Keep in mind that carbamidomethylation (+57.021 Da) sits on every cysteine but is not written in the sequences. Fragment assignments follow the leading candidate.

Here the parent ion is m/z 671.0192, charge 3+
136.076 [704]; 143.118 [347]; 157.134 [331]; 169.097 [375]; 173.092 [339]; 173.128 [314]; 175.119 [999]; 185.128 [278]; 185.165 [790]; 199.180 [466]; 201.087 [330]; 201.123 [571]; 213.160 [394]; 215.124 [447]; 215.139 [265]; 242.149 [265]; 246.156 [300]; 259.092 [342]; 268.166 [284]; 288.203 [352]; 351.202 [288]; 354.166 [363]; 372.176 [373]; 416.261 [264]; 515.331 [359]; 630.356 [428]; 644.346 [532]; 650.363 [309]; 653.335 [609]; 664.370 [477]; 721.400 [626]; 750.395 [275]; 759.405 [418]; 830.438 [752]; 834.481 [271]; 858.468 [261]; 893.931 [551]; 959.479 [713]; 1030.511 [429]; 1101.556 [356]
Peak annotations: 175.119 = y1; 830.438 = y8; 959.479 = y9; 1030.511 = y10; 630.356 = y6; 759.405 = y7; 372.176 = b3; 354.166 = b3-H2O; 515.331 = y5; 1101.556 = y11; 259.092 = b2; 246.156 = y2; 268.166 = internal VPA; 242.149 = internal AVA; 416.261 = y4
First choice: EELVPAVTAAAEAEDVAVAR
How sure: 99%
Also possible: none in contention
Molecular formula: C86H143N23O32; Cleavages seen: 12 of 19; Order not fixed by the main ion series: V4-A9, A17-V18

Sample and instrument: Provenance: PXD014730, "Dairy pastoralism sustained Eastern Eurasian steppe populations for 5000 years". Conditions of this sample: organism: Homo sapiens (ancient); material: dental calculus; extract: demineralized, SP3 protein extraction. The digest was prepared with trypsin. The data come from Q Exactive.